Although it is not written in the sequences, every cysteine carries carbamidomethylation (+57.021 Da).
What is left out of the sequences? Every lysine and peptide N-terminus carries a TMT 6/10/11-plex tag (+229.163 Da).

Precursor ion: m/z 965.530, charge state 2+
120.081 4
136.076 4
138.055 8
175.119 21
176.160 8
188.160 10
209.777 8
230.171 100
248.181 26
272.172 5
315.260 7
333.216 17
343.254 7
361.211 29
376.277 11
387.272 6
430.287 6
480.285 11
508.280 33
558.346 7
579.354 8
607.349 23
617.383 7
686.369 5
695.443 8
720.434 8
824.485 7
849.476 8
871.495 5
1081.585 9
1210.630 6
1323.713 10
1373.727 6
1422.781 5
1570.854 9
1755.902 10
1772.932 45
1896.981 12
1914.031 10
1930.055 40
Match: MFVLEQEEYKR (prob. 99%)
Modified residues: only the fixed ones
Elemental formula: C82[13C]8H142N18[15N]2O24S
Explained intensity: 62%
Backbone bonds with an ion: 8 of 10
Matched peaks:
120.081 4 F immonium
136.076 4 Y immonium
138.055 8 unknown
175.119 21 y1
176.160 8 unknown
188.160 10 unknown
209.777 8 unknown
230.171 100 whole tag
248.181 26 unknown
272.172 5 unknown
315.260 7 unknown
333.216 17 a1
343.254 7 unknown
361.211 29 b1
376.277 11 unknown
387.272 6 unknown
430.287 6 unknown
480.285 11 a2
508.280 33 b2
558.346 7 unknown
579.354 8 a3
607.349 23 b3
617.383 7 unknown
686.369 5 unknown
695.443 8 y3
720.434 8 b4
824.485 7 y4
849.476 8 b5
871.495 5 unknown
1081.585 9 y6
1210.630 6 y7
1323.713 10 y8
1373.727 6 unknown
1422.781 5 y9
1570.854 9 unknown
1755.902 10 unknown
1772.932 45 unknown
1896.981 12 unknown
1914.031 10 unknown
1930.055 40 precursor

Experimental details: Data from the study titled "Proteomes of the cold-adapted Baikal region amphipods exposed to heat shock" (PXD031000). Experimental condition: organism: Eulimnogammarus verrucosus; material: whole body; mixed conditions: heat shock (24.6 °C, 24 h), control 6 °C before and after exposition, pooled reference. The protein sample was treated with trypsin for digestion. The instrument in this experiment was Q Exactive. Multiply charged fragments may be listed at their singly charged m/z, since the data were charge-deconvoluted.